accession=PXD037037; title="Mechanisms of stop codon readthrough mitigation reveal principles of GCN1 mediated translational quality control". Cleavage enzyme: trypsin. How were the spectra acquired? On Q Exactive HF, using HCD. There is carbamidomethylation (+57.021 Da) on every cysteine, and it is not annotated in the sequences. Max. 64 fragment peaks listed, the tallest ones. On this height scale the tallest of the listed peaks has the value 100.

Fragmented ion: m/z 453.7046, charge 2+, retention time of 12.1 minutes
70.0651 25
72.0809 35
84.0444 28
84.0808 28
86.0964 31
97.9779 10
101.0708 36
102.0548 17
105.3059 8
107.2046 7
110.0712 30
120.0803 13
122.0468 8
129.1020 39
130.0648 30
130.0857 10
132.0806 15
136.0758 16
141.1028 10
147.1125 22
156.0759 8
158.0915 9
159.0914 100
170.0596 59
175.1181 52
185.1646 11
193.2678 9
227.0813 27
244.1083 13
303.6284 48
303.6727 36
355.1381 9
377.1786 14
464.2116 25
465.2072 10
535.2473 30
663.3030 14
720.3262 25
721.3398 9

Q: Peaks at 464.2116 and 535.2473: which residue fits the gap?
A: The residue mass of alanine (A) is 71.0371, which matches the gap of 71.0357.

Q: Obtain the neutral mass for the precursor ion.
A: 905.395 Da, found by subtracting 1.00728 from the m/z and multiplying the difference by 2.

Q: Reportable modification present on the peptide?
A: No reportable modification.

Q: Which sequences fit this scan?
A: WGQASSDR
Est. probability: 99%
Other candidates: n/a

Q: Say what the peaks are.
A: [(84.0444, "imm Q-NH3"), (101.0708, "imm Q"), (158.0915, "y1-NH3"), (159.0914, "imm W"), (175.1181, "y1"), (244.1083, "b2"), (355.1381, "b3-NH3"), (377.1786, "y3"), (464.2116, "y4"), (535.2473, "y5"), (663.3030, "y6"), (720.3262, "y7")]

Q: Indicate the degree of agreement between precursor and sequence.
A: The theoretical value, m/z 453.7068, yields a relative error of -5.0 ppm.

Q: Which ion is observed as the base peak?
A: The ion observed at m/z 159.0914 is imm W. It represents the immonium ion of tryptophan.

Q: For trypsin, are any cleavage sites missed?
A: No site was missed.

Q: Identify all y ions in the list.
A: y1, y3, y4, y5, y6 and y7.